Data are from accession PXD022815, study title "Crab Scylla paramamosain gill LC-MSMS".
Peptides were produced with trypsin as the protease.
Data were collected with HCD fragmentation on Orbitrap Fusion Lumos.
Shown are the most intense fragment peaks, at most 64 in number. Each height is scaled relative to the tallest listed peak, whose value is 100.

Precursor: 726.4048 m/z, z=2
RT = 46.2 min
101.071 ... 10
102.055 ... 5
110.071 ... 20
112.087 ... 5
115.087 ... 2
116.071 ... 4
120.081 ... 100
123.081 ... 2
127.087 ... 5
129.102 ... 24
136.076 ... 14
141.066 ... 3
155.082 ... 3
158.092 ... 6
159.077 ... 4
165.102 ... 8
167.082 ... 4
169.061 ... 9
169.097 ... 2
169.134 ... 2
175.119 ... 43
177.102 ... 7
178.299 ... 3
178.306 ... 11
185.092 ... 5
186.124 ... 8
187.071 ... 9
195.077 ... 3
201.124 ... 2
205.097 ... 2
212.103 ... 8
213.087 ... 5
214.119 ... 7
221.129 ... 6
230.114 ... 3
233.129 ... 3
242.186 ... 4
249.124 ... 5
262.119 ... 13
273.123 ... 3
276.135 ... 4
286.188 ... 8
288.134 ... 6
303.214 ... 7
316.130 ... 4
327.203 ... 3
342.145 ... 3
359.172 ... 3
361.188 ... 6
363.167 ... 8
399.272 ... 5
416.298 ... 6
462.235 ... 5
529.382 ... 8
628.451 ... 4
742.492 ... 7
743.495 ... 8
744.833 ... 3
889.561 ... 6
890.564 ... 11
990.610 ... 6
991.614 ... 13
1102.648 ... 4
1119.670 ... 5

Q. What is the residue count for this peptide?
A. A total of 12 residues.

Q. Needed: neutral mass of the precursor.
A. 1450.795 Da, from (m/z − 1.00728) × 2.

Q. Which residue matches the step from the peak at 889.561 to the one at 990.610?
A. Gap of 101.049 observed, consistent with residue mass 101.048 for threonine (T).

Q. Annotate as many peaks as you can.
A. 175.119: y_1 +R, 303.214: y_2 +K, 416.298: y_3 +L, 529.382: y_4 +I, 628.451: y_5 +V, 742.492: y_6 +N, 889.561: y_7 +F, 990.610: y_8 +T, 187.071: b_2 +EG, 158.092: y_1-NH3, 286.188: y_2-NH3, 399.272: y_3-NH3, 169.061: b_2-H2O, 316.130: b_3-H2O, 102.055: a_1, 159.077: a_2, 177.102: int GF-CO, 186.124: int NV-CO, 205.097: int GF, 212.103: int QT-H2O, 214.119: int NV, 221.129: int TF-CO, 230.114: int QT, 242.186: int LK, 249.124: int TF, 262.119: int FN, 276.135: int FQ, 327.203: int NVI, 361.188: int FNV, 363.167: int TFN, 462.235: int TFNV, 101.071: Q immonium, 112.087: R-NH3 immonium, 120.081: F immonium

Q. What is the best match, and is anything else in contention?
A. EGFQTFNVILKR
Confidence: confident

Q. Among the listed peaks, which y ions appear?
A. y1, y2, y3, y4, y5, y6, y7 and y8.

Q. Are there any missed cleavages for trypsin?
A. The sequence shows 1: after K11.